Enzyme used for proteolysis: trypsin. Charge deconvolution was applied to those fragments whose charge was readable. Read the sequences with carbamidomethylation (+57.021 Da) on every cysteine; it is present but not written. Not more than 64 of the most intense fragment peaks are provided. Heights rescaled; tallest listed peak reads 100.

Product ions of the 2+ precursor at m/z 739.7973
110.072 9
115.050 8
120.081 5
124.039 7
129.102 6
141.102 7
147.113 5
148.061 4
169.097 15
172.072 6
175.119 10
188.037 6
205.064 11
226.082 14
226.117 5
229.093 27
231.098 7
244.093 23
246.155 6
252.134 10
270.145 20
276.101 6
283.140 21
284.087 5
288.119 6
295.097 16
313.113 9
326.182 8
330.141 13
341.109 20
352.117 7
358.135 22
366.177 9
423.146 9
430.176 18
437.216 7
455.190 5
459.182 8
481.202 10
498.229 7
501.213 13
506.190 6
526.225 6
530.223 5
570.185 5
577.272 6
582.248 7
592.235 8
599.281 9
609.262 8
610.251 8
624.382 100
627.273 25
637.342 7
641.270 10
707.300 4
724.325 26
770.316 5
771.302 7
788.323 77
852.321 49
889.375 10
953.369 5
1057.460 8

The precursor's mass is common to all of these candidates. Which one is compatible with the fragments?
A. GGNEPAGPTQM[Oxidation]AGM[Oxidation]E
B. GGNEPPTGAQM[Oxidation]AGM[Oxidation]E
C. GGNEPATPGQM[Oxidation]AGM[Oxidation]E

Choose C, GGNEPATPGQM[Oxidation]AGM[Oxidation]E.

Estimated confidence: 99%
Labelled peaks: 115.05 -> b2, 148.06 -> y1, 229.09 -> b3, 231.10 -> y2-CH4SO, 252.13 -> int. PAT-H2O, 270.15 -> int. PAT, 276.10 -> int. M[Oxidation]AG, 283.14 -> int. PGQ, 288.12 -> y3-CH4SO, 295.10 -> y2, 330.14 -> a4, 341.11 -> b4-NH3, 352.12 -> y3, 358.14 -> b4, 430.18 -> int. PGQM[Oxidation], 455.19 -> b5, 498.23 -> a6, 501.21 -> int. PGQM[Oxidation]A, 506.19 -> y5-CH4SO, 526.23 -> b6, 570.19 -> y5, 599.28 -> a7, 609.26 -> b7-H2O, 610.25 -> b7-NH3, 627.27 -> b7, 707.30 -> b8-NH3, 724.33 -> b8, 788.32 -> y8-CH4SO, 852.32 -> y8, 889.38 -> y9-CH4SO, 953.37 -> y9, 1057.46 -> y11-CH4SO